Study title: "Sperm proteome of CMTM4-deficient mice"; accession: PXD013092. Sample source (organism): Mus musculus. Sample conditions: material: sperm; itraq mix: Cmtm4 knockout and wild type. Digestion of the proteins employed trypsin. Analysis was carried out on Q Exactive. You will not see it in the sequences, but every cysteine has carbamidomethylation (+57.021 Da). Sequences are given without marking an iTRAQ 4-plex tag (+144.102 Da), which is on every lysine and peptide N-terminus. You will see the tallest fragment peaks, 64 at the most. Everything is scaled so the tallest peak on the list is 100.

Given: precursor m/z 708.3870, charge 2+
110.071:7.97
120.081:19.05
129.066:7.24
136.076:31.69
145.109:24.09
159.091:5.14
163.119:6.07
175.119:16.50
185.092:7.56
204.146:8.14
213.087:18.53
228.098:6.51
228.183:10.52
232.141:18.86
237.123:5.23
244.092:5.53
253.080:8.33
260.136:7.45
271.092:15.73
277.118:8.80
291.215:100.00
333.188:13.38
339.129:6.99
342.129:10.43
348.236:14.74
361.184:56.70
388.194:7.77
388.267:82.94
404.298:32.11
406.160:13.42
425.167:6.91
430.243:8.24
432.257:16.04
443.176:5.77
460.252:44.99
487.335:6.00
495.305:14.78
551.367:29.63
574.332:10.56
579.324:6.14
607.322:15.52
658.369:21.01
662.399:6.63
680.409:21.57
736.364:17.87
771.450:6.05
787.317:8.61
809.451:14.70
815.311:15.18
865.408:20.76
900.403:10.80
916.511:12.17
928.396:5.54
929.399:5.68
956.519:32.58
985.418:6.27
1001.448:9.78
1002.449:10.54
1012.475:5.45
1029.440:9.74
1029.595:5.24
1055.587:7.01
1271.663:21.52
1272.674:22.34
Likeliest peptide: SEVFEEFLK - 99%
Calculated mass: 1414.7588 Da | Precursor error: +0.5 ppm | Matched intensity: 51% | Backbone bonds with an ion: 8 of 8 | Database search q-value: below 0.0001 | Protein's organism: Mus musculus | Measured neutral mass: 1414.759 Da
Ion assignments:
110.071:7.97 = ?
120.081:19.05 = immonium F
129.066:7.24 = ?
136.076:31.69 = ?
145.109:24.09 = cleaved tag
159.091:5.14 = ?
163.119:6.07 = ?
175.119:16.50 = ?
185.092:7.56 = ?
204.146:8.14 = a1
213.087:18.53 = ?
228.098:6.51 = ?
228.183:10.52 = ?
232.141:18.86 = b1
237.123:5.23 = ?
244.092:5.53 = ?
253.080:8.33 = ?
260.136:7.45 = ?
271.092:15.73 = ?
277.118:8.80 = int FE
291.215:100.00 = y1
333.188:13.38 = a2
339.129:6.99 = ?
342.129:10.43 = ?
348.236:14.74 = ?
361.184:56.70 = b2
388.194:7.77 = ?
388.267:82.94 = ?
404.298:32.11 = y2
406.160:13.42 = int FEE
425.167:6.91 = ?
430.243:8.24 = ?
432.257:16.04 = a3
443.176:5.77 = ?
460.252:44.99 = b3
487.335:6.00 = ?
495.305:14.78 = ?
551.367:29.63 = y3
574.332:10.56 = ?
579.324:6.14 = a4
607.322:15.52 = b4
658.369:21.01 = ?
662.399:6.63 = y4-H2O
680.409:21.57 = y4
736.364:17.87 = b5
771.450:6.05 = ?
787.317:8.61 = ?
809.451:14.70 = y5
815.311:15.18 = ?
865.408:20.76 = b6
900.403:10.80 = ?
916.511:12.17 = ?
928.396:5.54 = ?
929.399:5.68 = ?
956.519:32.58 = y6
985.418:6.27 = ?
1001.448:9.78 = ?
1002.449:10.54 = ?
1012.475:5.45 = b7
1029.440:9.74 = ?
1029.595:5.24 = ?
1055.587:7.01 = y7
1271.663:21.52 = ?
1272.674:22.34 = ?